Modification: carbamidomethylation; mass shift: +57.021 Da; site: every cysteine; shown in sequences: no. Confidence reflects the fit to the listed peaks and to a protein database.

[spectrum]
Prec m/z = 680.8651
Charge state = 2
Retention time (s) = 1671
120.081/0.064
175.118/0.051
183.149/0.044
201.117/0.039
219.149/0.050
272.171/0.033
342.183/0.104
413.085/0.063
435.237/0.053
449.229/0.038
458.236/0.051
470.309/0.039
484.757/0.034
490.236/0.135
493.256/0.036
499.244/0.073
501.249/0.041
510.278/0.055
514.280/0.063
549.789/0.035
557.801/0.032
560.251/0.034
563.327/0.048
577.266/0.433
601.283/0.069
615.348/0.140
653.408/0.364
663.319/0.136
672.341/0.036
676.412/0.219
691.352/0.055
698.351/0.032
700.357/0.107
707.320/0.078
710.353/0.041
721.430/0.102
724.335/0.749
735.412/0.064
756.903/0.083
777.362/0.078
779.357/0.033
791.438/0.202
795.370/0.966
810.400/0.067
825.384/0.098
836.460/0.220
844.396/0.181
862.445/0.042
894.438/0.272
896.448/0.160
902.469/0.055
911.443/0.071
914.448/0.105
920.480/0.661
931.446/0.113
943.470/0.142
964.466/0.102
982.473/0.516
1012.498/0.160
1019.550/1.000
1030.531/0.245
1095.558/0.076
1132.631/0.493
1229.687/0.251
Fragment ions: y1+ = 175.118, y2+ = 272.171, b3+ = 342.183, y3+ = 435.237, y8++ = 510.278, y4+ = 563.327, y10++ = 615.348, y5+ = 676.412, y6+ = 791.438, y7-H2O+ = 902.469, y7+ = 920.480, y8+ = 1019.550, y9+ = 1132.631, y10+ = 1229.687
Leading candidate: MPIVEDLKYPR
Conf.: 99%
Formula: C62H101N15O17S
Theoretical neutral mass: 1359.7221 Da
Share of listed intensity explained: 33%
Cleavages seen: 10 of 10
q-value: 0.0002
From protein: RmlD-like substrate binding domain-containing protein (PPAR00522_LOCUS10480, A0A7S0YFU6)
Neutral mass: 1359.716 Da

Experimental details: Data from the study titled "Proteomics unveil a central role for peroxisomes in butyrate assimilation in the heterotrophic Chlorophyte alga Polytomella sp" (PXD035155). Organism(s): Polytomella sp. SAG 198.80. The study asks which metabolic pathways let the non-photosynthetic green alga Polytomella sp. assimilate butyrate, a volatile fatty acid found in dark fermentation effluents. Cells were grown on acetate or butyrate at 1 gC/L, sampled in exponential phase and compared by label-free quantitative proteomics, with three biological replicates per carbon source. Conditions of this sample: strain: SAG 198.80; material: cells; medium: HBP medium with butyrate (1 gC/L); time: exponential growth phase. Digest: trypsin. The mass spectrometer was Q Exactive HF.